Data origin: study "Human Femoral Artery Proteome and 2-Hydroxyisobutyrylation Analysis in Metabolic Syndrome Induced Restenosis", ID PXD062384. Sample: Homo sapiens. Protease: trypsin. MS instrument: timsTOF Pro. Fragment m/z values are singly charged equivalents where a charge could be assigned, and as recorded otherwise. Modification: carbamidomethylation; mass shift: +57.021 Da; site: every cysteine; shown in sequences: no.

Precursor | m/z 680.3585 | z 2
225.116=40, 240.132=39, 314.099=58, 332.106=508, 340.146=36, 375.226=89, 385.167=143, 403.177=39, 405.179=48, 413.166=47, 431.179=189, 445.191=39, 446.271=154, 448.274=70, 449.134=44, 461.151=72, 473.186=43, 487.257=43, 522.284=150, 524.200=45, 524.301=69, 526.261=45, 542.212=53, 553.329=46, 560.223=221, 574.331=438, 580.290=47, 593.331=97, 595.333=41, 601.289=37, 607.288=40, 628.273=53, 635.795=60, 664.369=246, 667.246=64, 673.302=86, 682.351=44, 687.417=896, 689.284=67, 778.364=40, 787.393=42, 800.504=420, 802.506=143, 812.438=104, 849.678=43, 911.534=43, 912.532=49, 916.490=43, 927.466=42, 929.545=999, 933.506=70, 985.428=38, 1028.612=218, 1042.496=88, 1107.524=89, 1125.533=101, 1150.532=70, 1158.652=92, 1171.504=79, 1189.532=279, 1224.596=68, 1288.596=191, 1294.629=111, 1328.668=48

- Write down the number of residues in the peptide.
  Its length is 12 residues.

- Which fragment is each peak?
  446.271 -> y4+, 574.331 -> y5+ +Q, 687.417 -> y6+ +I, 800.504 -> y7+ +I, 929.545 -> y8+ +E, 1028.612 -> y9+ +V, 332.106 -> b3+ +SDE, 431.179 -> b4+ +V, 560.223 -> b5+ +E, 673.302 -> b6+ +I, 911.534 -> y8-H2O+, 314.099 -> b3-H2O+, 413.166 -> b4-H2O+, 542.212 -> b5-H2O+, 473.186 -> int DEVE, 912.532 -> y8-H2O+ isotope

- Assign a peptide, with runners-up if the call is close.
  1. SDEVEIIQGLTR | 99%

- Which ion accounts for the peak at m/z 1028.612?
  m/z 1028.612: y9+, the last 9 residues (VEIIQGLTR), charge 1+.

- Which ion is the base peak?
  What appears at m/z 929.545 is y8+, namely the last 8 residues (EIIQGLTR), charge 1+.

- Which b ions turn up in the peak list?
  b3, b4, b5 and b6.

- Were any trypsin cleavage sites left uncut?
  Zero missed sites.